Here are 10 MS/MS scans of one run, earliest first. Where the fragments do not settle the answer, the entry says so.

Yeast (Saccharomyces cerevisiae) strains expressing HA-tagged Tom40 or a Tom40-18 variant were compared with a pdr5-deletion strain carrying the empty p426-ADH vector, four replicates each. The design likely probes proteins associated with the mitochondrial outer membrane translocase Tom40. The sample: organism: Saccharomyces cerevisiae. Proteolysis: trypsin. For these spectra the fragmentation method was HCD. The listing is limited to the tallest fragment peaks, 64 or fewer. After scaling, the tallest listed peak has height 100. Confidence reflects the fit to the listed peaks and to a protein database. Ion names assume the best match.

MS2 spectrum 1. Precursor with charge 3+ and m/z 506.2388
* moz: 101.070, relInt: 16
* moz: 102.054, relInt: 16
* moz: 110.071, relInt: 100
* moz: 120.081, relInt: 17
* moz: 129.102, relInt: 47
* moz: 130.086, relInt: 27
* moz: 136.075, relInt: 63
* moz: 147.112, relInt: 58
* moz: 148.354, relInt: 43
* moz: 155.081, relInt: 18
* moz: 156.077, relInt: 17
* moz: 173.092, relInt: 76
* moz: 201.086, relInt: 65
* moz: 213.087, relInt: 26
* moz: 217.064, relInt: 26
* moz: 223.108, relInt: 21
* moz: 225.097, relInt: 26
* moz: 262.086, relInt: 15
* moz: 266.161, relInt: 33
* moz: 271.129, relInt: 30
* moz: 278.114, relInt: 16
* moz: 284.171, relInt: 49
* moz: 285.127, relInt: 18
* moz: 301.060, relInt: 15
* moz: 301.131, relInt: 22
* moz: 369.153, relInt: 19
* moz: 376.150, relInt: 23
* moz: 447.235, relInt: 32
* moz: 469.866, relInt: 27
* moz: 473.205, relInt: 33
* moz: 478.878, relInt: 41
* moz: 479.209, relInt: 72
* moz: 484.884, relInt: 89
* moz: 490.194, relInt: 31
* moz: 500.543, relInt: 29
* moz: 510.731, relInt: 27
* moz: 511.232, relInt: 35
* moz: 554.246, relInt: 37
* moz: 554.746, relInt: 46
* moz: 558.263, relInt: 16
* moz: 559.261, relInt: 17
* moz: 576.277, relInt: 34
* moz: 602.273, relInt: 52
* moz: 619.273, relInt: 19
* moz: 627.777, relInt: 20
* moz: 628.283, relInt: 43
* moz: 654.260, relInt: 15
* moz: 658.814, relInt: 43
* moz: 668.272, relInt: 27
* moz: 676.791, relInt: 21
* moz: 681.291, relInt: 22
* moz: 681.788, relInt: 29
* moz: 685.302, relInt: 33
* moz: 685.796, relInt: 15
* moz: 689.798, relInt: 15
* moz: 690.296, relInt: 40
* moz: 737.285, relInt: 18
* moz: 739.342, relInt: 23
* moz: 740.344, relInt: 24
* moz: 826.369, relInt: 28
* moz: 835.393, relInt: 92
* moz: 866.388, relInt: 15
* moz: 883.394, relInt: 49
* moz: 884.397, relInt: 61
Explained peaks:
- 147.11: y1 +K
- 835.39: y7
- 602.27: y11^2
- 658.81: y12^2 +L
- 201.09: b2 +AE
- 685.80: b13^2
- 129.10: y1-18
- 130.09: y1-17
- 676.79: b13-18^2
- 173.09: a2
- 369.15: internal SGSH
- 376.15: internal PDY
- 490.19: internal PDYN
- 101.07: immonium Q
- 102.05: immonium E
- 110.07: immonium H
- 136.08: immonium Y
Suggested sequence: AELSGSHPDYNQAK (prob. 0.75); else other (prob. 0.25)

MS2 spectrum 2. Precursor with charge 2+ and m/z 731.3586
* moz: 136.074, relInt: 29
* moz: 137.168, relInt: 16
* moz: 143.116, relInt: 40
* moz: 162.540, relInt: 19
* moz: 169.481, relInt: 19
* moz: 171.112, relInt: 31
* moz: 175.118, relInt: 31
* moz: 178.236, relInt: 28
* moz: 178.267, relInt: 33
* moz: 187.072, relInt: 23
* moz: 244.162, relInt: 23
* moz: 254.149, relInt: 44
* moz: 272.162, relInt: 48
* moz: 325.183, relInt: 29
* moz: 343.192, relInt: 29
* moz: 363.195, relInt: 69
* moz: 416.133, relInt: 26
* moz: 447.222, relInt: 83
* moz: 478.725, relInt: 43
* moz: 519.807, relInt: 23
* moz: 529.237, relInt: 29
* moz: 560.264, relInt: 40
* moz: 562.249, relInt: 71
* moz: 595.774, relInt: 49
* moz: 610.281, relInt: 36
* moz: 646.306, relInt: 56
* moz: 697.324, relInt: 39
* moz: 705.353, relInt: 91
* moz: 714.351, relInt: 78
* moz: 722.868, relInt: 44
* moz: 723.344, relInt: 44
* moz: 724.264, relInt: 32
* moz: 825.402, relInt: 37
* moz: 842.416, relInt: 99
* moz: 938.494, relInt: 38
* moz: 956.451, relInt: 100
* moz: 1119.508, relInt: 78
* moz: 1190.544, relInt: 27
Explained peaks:
- 175.12: y1 +R
- 363.20: y3 +TS
- 705.35: y6 +NID
- 842.42: y7 +H
- 956.45: y8 +N
- 478.73: y8^2
- 1119.51: y9 +Y
- 560.26: y9^2
- 1190.54: y10 +A
- 595.77: y10^2
- 646.31: y11^2 +T
- 171.11: b2 +GL
- 272.16: b3 +T
- 343.19: b4 +A
- 254.15: b3-18
- 325.18: b4-18
- 143.12: a2
- 244.16: a3
- 136.07: immonium Y
Suggested sequence: GLTAYNHNIDTSR (prob. 0.99)
Chemical formula: C61H96N20O22
Theoretical neutral mass: 1460.7008 Da
Share of listed intensity explained: 57%
Backbone bonds with an ion: 8 of 12
Peptide ends: one end was not made by the enzyme
Residues the ladder does not order: G1-L2, N8-D10, T11-S12

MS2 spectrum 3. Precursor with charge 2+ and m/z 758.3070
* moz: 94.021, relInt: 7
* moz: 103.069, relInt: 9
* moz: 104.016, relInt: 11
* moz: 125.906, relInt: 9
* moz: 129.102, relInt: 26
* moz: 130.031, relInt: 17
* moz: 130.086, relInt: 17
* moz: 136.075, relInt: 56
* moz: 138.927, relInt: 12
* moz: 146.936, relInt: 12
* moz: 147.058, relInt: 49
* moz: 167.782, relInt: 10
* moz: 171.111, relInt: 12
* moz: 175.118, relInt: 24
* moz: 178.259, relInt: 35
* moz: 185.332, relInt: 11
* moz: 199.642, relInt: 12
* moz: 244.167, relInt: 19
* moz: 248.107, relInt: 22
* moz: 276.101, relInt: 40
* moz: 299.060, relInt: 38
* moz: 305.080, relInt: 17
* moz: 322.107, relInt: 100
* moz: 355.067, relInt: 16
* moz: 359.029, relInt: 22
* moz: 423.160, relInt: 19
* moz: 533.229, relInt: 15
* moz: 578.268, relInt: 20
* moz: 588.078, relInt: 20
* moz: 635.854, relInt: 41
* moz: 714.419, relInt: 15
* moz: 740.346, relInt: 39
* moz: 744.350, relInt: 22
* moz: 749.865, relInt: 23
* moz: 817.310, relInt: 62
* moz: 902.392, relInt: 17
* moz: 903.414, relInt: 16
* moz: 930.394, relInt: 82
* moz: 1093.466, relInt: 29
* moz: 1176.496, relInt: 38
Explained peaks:
- 322.11: y2 +C[+71.0371]E
- 423.16: y3 +T
- 817.31: b7
- 930.39: b8 +L
- 1093.47: b9 +Y
- 1176.50: b10-18
- 136.08: immonium Y
Suggested sequence: ADYESHNLYTC[+71.0371]E (prob. 0.65); else other (prob. 0.35)

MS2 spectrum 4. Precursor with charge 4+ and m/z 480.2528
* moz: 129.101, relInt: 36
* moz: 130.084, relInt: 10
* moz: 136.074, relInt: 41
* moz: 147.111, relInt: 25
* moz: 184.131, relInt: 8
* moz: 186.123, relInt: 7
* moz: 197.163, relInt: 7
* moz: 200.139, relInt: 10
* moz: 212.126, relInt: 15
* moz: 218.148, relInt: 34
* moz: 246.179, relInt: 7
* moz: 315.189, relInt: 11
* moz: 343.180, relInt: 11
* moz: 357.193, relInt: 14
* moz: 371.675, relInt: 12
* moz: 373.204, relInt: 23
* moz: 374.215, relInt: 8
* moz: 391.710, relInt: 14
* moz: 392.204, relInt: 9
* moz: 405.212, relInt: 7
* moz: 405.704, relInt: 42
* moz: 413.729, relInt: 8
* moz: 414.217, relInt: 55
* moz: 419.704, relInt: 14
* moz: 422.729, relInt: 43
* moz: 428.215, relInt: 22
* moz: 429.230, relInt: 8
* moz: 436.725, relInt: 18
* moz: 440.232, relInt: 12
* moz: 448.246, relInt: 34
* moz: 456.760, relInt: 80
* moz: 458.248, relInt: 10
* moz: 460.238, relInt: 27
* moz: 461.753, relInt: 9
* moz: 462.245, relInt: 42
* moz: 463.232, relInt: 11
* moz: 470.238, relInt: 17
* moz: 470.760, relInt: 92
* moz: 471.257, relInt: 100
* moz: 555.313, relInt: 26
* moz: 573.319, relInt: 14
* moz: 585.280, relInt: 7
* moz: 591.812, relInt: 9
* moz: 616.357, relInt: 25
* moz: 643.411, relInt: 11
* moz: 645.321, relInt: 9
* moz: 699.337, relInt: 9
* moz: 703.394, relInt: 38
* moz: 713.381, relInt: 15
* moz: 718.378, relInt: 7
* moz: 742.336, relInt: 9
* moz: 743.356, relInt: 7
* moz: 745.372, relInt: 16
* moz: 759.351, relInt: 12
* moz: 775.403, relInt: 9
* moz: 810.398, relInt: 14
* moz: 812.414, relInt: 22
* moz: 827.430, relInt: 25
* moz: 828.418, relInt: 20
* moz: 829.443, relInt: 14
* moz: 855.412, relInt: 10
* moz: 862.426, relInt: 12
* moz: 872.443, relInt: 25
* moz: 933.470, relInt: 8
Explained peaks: no ion series assigned
Suggested sequence: no reliable match

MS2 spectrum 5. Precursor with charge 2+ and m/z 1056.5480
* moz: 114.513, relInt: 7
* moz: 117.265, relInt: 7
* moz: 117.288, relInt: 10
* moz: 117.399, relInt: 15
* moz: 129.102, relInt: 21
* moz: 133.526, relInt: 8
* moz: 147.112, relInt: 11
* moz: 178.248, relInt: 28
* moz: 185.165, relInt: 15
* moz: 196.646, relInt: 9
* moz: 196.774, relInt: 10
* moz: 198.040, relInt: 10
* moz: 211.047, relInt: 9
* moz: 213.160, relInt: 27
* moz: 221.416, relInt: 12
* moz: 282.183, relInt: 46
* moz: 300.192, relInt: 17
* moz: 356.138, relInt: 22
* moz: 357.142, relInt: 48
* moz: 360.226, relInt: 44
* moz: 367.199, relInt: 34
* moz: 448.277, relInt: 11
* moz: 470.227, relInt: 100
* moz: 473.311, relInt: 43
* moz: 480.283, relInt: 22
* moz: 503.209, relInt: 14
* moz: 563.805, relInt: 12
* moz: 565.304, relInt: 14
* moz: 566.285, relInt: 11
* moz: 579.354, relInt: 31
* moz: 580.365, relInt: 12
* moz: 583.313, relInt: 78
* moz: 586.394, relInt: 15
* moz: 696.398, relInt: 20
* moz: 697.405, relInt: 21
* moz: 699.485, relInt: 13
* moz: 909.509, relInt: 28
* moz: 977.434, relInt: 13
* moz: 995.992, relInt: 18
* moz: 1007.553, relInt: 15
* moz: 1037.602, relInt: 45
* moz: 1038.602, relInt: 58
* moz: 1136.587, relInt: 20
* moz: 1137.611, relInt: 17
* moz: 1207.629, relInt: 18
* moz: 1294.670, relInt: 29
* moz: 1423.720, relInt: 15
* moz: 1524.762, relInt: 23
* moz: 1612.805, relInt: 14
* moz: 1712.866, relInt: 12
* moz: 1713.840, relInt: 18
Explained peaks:
- 147.11: y1 +K
- 367.20: y3 +GY
- 480.28: y4 +I
- 579.35: y5 +V
- 1007.55: y9
- 1136.59: y10 +E
- 1207.63: y11 +A
- 1294.67: y12 +S
- 1423.72: y13 +E
- 1524.76: y14 +T
- 1712.87: y16 +TS
- 213.16: b2 +VL
- 300.19: b3 +S
- 129.10: y1-18
- 282.18: b3-18
- 185.17: a2
Suggested sequence: VLSVTSTESAENSNIVIGYK with an M+1 precursor (prob. 0.99)
Chemical formula: C91H151N23O34
Theoretical neutral mass: 2110.0794 Da
Share of listed intensity explained: 31%
Backbone bonds with an ion: 13 of 19
Residues the ladder does not order: V1-L2, T5-S6, N12-I15, G18-Y19

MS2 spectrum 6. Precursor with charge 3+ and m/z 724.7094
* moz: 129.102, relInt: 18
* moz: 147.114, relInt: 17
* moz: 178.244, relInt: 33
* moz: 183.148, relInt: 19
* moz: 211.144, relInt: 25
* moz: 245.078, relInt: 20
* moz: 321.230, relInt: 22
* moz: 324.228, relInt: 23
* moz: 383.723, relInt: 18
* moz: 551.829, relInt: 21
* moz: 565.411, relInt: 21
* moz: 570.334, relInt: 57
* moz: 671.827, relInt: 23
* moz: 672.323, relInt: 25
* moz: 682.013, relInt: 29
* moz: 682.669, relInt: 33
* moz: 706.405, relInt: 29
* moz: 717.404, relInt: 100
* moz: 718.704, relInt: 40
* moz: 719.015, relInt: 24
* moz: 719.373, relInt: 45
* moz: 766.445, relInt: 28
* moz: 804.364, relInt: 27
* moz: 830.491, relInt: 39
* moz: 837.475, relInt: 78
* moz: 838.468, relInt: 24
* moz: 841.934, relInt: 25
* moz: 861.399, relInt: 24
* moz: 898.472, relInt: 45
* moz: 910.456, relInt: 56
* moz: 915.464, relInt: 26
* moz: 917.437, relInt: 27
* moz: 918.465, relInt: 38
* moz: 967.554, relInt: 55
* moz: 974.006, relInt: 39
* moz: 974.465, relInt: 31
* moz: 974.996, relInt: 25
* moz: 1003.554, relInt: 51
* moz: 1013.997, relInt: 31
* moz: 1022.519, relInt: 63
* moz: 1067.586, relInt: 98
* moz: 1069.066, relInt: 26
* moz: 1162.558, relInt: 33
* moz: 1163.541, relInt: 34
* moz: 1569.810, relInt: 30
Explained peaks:
- 570.33: y5
- 717.40: y6 +F
- 830.49: y7 +I
- 967.55: y8 +H
- 804.36: y14^2
- 917.44: y16^2 +LI
- 1022.52: y18^2 +PI
- 682.01: y18^3
- 565.41: b5
- 671.83: b12^2
- 1014.00: y18-17^2
- 321.23: b3-18
- 718.70: precursor-18^3
- 324.23: internal PIL
- 672.32: b12^2 M+1
Suggested sequence: KPILISAAEEDHIFPANLR, carrying a calcium ion in place of two protons (+37.947 Da) at an undetermined site (prob. 0.40); else other (prob. 0.60)

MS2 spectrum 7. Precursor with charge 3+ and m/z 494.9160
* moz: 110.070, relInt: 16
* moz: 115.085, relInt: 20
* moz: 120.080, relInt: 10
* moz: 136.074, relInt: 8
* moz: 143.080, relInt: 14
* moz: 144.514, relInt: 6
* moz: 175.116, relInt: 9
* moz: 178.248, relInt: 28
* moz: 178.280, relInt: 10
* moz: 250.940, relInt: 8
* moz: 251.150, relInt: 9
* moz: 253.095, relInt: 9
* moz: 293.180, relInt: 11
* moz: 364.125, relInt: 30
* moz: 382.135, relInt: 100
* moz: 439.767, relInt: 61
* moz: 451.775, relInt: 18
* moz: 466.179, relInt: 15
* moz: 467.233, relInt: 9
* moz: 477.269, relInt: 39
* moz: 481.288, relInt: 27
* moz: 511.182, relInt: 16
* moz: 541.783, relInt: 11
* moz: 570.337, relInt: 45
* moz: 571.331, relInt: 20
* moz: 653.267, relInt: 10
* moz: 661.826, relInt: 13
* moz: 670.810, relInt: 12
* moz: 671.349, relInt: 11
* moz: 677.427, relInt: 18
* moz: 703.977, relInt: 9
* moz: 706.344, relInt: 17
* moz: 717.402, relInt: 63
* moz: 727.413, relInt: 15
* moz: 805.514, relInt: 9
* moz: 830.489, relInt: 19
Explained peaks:
- 175.12: y1 +R
- 570.34: y5
- 717.40: y6 +F
- 830.49: y7 +I
- 541.78: y9^2 +DH
- 706.34: y12^2 +AEE
- 143.08: b2 +AA
- 661.83: y11-18^2
- 115.09: a2
- 364.13: internal EDH-18
- 382.14: internal EDH
- 110.07: immonium H
- 120.08: immonium F
Suggested sequence: AAEEDHIFPANLR (prob. 0.99)
Chemical formula: C65H99N19O21
Theoretical neutral mass: 1481.7263 Da
Share of listed intensity explained: 49%
Backbone bonds with an ion: 7 of 12
Peptide ends: one end was not made by the enzyme
Residues the ladder does not order: D5-H6, P9-L12

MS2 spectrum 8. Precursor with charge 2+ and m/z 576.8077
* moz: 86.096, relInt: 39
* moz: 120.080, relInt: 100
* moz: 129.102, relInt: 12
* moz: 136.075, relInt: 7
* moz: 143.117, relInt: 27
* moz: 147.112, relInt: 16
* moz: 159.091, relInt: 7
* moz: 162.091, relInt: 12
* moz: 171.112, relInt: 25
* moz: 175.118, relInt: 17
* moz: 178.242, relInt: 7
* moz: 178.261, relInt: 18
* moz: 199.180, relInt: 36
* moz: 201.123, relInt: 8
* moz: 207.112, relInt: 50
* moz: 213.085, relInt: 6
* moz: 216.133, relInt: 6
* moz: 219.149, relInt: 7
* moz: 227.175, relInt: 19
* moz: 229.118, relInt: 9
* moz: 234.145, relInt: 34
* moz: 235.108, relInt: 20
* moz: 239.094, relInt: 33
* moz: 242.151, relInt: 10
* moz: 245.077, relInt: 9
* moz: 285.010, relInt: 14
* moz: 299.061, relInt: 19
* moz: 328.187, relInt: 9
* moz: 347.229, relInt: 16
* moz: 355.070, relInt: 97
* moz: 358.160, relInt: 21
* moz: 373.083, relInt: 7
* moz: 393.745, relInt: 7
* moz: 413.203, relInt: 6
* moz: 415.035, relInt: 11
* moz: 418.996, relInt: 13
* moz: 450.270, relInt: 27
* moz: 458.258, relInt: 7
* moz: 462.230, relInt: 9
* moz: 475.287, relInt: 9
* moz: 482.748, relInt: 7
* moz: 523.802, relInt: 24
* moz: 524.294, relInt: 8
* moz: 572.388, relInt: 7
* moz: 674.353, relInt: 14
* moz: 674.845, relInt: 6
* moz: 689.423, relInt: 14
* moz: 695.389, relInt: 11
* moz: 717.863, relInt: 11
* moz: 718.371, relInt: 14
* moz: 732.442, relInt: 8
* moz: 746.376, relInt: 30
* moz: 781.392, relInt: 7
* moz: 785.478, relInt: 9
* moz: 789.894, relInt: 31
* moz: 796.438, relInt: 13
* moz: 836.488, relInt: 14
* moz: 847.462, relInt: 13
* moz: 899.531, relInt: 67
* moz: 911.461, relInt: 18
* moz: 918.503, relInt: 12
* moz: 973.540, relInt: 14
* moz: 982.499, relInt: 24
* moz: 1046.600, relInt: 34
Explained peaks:
- 175.12: y1 +R
- 695.39: y5
- 796.44: y6 +T
- 911.46: y7 +D
- 982.50: y8 +A
- 171.11: b2 +GL
- 242.15: b3 +A
- 732.44: y6-64
- 847.46: y7-64
- 918.50: y8-64
- 482.75: y8-18^2
- 143.12: a2
- 86.10: immonium L/I
- 120.08: immonium F
Suggested sequence: GLADTFM(+15.99)LLR (prob. 0.80); else other (prob. 0.20)

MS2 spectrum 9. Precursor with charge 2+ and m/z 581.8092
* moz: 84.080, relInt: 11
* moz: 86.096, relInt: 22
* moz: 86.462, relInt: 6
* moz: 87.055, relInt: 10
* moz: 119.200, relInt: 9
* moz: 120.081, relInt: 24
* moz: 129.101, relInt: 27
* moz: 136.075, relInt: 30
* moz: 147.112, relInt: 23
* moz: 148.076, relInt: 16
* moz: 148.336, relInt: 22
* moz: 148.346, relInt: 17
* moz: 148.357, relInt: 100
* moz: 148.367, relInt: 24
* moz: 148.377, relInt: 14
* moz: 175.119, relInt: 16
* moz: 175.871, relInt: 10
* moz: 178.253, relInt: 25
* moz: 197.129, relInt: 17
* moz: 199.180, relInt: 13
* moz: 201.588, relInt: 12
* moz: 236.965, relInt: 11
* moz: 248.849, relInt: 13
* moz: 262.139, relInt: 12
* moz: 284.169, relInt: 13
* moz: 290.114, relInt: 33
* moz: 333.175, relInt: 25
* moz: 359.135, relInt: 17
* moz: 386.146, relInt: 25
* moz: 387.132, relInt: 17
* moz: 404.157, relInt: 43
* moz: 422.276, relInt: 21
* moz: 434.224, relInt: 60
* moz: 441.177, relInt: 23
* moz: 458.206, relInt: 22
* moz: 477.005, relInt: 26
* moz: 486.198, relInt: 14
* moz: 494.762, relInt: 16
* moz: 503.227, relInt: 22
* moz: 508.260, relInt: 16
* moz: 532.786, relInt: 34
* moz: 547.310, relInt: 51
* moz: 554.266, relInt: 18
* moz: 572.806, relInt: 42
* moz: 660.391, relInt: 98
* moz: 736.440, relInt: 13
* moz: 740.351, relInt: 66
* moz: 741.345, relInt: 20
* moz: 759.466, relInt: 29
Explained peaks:
- 147.11: y1 +K
- 262.14: y2 +D
- 333.18: y3 +A
- 434.22: y4 +T
- 547.31: y5 +L
- 660.39: y6 +L
- 759.47: y7 +V
- 290.11: b2 +(+27.99)-FN
- 404.16: b3 +N
- 503.23: b4 +V
- 129.10: y1-18
- 386.15: b3-18
- 387.13: b3-17
- 486.20: b4-17
- 148.08: a1
- 572.81: precursor-18^2
- 84.08: immonium K-17
- 86.10: immonium L/I
- 87.06: immonium N
- 120.08: immonium F
Suggested sequence: (+27.99)-FNNVLLTADK (prob. 0.85); else other (prob. 0.15)
Chemical formula: C52H83N13O17
Theoretical neutral mass: 1161.6030 Da
Share of listed intensity explained: 48%
Backbone bonds with an ion: 8 of 9
Residues the ladder does not order: F1-N2

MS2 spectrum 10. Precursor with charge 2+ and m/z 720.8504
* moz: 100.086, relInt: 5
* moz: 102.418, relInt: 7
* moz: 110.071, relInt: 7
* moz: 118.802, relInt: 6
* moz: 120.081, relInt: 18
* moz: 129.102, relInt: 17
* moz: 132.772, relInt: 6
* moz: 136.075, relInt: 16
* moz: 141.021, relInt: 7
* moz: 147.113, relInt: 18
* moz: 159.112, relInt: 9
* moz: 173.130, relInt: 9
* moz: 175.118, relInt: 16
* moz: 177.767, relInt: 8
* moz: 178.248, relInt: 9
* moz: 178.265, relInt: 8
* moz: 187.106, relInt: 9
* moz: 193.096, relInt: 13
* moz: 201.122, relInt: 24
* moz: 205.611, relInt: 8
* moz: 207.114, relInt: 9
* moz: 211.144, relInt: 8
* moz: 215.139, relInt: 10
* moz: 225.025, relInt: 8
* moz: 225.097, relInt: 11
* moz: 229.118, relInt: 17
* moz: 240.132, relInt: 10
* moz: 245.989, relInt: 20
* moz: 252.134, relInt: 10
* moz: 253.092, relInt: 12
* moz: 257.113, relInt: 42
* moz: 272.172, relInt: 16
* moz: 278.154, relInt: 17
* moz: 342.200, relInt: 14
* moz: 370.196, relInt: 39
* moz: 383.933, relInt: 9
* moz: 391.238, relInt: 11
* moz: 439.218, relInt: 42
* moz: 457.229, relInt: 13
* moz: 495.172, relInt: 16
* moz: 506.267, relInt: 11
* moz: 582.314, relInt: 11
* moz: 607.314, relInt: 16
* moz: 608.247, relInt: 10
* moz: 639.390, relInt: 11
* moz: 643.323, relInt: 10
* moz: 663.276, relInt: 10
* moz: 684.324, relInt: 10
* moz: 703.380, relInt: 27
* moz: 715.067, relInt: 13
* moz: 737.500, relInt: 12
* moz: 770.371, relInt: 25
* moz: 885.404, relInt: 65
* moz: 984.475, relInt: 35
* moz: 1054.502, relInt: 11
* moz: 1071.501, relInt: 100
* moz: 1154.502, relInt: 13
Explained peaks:
- 147.11: y1 +K
- 278.15: y2 +M
- 391.24: y3 +I
- 506.27: y4 +D
- 607.31: y5 +T
- 770.37: y6 +Y
- 885.40: y7 +D
- 984.48: y8 +V
- 1071.50: y9 +S
- 257.11: b2 +(+27.99)-DI
- 370.20: b3 +L
- 457.23: b4 +S
- 129.10: y1-18
- 439.22: b4-18
- 229.12: a2
- 342.20: a3
- 159.11: internal SV-28
- 173.13: internal LS-28
- 187.11: internal SV
- 201.12: internal LS
- 495.17: internal DYTD
- 136.08: immonium Y
Suggested sequence: (+27.99)-DILSVDYTDIMK (prob. 0.90)
Chemical formula: C63H101N13O23S
Theoretical neutral mass: 1439.6854 Da
Share of listed intensity explained: 60%
Backbone bonds with an ion: 10 of 11
Residues the ladder does not order: D1-I2